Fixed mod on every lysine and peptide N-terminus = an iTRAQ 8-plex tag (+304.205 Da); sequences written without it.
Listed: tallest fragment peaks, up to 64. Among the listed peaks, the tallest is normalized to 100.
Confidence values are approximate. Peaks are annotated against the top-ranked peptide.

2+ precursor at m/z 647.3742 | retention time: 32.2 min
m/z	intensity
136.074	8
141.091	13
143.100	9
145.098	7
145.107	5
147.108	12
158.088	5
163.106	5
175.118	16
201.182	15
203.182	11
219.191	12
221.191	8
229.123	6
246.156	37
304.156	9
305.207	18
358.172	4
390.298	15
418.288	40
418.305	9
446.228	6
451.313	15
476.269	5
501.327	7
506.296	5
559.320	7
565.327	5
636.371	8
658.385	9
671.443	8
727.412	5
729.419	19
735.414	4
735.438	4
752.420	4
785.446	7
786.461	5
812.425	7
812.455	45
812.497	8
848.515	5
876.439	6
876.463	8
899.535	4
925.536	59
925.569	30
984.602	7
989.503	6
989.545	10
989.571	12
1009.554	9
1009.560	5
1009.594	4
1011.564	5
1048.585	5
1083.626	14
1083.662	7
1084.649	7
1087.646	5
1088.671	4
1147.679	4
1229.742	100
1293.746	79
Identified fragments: y_1 = 175.118, y_2 = 246.156, y_4 = 446.228, y_5 = 559.320, y_6 = 658.385, y_7 = 729.419, y_8 = 876.463, b_1 = 418.305, b_2 = 565.327, b_3 = 636.371, b_4 = 735.438, b_5 = 848.515, b_7 = 1048.585, y_3-NH3 = 358.172, y_8-CH4SO = 812.455, b_7-CH4SO = 984.602, a_1 = 390.298, parent = 1293.746
Top candidate: IM[Oxidation]AVLAEAR
Assignment confidence: high
Modifications: oxidation on M2; Calculated monoisotopic mass: 1292.7429 Da; From protein: DNA-directed RNA polymerase subunit Rpo1N (rpo1N, A0A097QU50); Position in protein: 722-730; Organism: Thermococcus eurythermalis

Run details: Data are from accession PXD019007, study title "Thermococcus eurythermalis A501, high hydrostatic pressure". The specimen is from Thermococcus eurythermalis. Recorded for this sample: strain: A501; material: cells; medium: Thermococcales rich medium; genome: CP008887-CP008888. The enzyme used for digestion was trypsin. MS/MS acquired on TripleTOF 5600.